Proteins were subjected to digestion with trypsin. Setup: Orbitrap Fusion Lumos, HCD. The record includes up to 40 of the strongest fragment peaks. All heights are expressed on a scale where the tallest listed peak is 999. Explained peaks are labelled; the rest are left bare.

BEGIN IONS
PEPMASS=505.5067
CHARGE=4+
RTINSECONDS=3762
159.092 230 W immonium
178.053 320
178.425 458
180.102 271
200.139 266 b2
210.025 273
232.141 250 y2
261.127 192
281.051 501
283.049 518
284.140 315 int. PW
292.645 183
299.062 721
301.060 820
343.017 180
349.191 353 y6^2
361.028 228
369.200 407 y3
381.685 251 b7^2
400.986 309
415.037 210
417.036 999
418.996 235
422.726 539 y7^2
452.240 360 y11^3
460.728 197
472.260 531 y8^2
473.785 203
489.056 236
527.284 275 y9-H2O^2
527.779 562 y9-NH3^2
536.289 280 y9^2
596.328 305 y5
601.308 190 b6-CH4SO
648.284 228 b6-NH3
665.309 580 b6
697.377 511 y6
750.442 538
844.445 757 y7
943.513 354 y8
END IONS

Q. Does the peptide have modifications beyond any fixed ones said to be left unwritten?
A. Yes. To be listed: oxidation on M3.

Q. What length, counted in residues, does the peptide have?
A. The peptide is 17 residues long.

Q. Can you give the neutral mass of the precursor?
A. Using (m/z − 1.00728) × 4, the mass is 2017.998 Da.

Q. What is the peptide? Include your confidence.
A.
#1 AKM(ox)GNFPWQVFTNIHGR (0.99)